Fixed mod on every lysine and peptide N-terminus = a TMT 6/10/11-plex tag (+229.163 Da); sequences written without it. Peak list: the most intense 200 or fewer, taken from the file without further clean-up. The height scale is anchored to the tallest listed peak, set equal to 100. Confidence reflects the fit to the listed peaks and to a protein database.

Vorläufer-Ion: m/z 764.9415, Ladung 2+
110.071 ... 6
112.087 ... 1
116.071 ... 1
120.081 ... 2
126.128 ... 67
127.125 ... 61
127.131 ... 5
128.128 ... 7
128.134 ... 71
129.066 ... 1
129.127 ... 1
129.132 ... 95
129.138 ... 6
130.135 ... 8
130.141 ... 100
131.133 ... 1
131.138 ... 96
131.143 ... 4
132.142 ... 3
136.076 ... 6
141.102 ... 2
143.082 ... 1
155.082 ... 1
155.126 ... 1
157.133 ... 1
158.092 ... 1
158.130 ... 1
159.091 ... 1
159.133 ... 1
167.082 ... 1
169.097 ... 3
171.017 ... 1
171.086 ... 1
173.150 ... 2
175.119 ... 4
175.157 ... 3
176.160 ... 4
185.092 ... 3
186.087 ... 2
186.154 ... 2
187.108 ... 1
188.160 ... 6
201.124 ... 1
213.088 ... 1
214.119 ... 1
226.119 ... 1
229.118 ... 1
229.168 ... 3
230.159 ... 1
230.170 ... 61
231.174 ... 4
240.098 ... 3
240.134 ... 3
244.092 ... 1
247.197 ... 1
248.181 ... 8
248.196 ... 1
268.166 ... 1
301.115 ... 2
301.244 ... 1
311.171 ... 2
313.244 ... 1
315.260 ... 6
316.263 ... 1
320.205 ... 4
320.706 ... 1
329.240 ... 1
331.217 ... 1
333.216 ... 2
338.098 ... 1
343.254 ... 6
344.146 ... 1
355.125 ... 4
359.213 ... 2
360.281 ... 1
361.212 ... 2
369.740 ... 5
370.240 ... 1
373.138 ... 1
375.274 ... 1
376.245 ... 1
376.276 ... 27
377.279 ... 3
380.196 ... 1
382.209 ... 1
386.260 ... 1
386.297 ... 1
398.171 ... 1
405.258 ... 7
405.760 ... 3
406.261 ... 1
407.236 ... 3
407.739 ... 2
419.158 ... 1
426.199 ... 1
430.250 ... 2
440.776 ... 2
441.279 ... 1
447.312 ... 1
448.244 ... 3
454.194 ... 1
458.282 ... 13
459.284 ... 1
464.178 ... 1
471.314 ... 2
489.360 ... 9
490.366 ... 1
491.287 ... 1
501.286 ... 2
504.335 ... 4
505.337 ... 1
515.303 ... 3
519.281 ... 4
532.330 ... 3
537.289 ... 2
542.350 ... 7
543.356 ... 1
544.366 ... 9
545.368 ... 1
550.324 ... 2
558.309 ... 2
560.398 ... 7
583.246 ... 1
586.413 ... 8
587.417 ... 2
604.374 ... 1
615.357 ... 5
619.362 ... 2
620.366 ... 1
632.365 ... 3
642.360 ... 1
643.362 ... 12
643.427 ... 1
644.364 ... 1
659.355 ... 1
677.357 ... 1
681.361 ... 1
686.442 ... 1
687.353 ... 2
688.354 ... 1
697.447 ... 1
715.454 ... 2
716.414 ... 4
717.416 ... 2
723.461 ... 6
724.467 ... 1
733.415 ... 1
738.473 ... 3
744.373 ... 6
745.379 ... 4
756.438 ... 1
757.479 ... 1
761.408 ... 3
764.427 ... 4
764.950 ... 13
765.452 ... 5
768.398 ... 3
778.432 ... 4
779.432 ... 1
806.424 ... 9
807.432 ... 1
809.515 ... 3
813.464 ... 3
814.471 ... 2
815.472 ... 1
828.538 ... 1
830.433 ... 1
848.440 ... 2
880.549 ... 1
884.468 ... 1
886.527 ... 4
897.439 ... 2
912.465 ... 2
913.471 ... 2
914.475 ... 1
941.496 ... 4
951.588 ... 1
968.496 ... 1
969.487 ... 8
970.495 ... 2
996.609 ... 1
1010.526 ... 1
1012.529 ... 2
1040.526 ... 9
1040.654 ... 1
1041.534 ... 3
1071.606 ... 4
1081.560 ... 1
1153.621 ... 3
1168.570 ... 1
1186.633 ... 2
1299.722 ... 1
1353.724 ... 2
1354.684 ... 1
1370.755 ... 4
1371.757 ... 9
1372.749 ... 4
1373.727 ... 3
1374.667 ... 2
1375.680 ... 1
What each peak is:
  126.128 tag reporter
  127.125 tag reporter
  127.131 tag reporter
  128.128 tag reporter
  128.134 tag reporter
  129.127 tag reporter
  129.132 tag reporter
  129.138 tag reporter
  130.135 tag reporter
  130.141 tag reporter
  131.133 tag reporter
  131.138 tag reporter
  131.143 tag reporter
  132.142 tag reporter 13C
  136.076 imm(Y)
  230.170 cleaved tag
  231.174 cleaved tag 13C
  301.115 internal DGQ
  315.260 a(1)
  316.263 a(1) 13C
  343.254 b(1)
  376.276 y(1)
  377.279 y(1) 13C
  398.171 internal YYA
  458.282 b(2)
  459.284 b(2) 13C
  464.178 internal DGQY
  489.360 y(2)
  490.366 y(2) 13C
  515.303 b(3)
  560.398 y(3)
  643.362 b(4)
  644.364 b(4) 13C
  723.461 y(4)
  724.467 y(4) 13C
  778.432 a(5)
  779.432 a(5) 13C
  806.424 b(5)
  807.432 b(5) 13C
  886.527 y(5)
  941.496 a(6)
  969.487 b(6)
  970.495 b(6) 13C
  1012.529 a(7)
  1040.526 b(7)
  1041.534 b(7) 13C
  1071.606 y(7)
  1153.621 b(8)
  1186.633 y(8)
Leading candidate: LDGQYYAIK
Estimated probability: 0.99
Modifications: only the fixed ones; Formula: C66[13C]8H115N13[15N]2O19; Error: -1.2 ppm; Intensity explained: 70%; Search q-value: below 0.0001; Protein: Eukaryotic translation initiation factor 2-alpha kinase 1 (EIF2AK1, Q9BQI3); Protein positions: 188-196; Taxon: Homo sapiens; Observed mass: 1527.868 Da; Order not fixed by the main ion series: none

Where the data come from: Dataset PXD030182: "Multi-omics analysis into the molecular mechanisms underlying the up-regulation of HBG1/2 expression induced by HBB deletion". Species: Homo sapiens. Conditions of this sample: strain: HUDEP2; material: cells; mixed conditions: wild type and HBB knockout. The peptides result from digestion with trypsin. The measurements used LTQ Orbitrap as the mass spectrometer and HCD for fragmentation.